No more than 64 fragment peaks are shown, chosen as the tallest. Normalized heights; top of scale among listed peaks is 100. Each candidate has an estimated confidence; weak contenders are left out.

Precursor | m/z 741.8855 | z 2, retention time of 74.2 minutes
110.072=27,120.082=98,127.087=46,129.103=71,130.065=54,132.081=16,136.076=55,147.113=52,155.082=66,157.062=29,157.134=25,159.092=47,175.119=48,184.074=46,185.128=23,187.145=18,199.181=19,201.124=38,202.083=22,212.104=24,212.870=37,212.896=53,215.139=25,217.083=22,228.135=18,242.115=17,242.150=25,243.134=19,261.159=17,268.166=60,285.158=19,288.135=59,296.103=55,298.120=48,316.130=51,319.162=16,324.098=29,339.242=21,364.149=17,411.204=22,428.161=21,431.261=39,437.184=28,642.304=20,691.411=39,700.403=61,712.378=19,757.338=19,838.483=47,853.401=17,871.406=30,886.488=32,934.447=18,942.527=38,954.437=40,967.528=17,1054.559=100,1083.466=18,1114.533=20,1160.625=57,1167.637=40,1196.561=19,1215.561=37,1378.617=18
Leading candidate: EWISEFFLANVK (0.99)
Mods: none
Precursor mass error: +0.7 ppm
Matched intensity: 34%
Bond coverage: 7 of 11
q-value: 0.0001
From protein: Tetraspanin-14 isoform X1 (tspan14, A0AC58H262)
Residues: 125-136
Species: Danio rerio
Neutral mass: 1481.756 Da
Residues the ladder does not order: E1-W2, F7-L8, A9-V11
Fragment assignments: F immonium 120.08, y1-H2O 129.10, y1 147.11, W immonium 159.09, int. ANV 285.16, a2 288.14, b2-H2O 298.12, b2 316.13, int. SEF 364.15, b3-H2O 411.20, y4 431.26, y6 691.41, y7 838.48, y8 967.53, y9 1054.56, y10 1167.64

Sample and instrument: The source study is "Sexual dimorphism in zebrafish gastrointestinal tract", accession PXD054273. The sample under study is from Danio rerio. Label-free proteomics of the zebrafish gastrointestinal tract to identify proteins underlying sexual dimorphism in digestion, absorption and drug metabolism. Conditions of this sample: material: gastrointestinal tract. Enzyme: trypsin. Fragmentation: HCD; instrument: Q Exactive HF.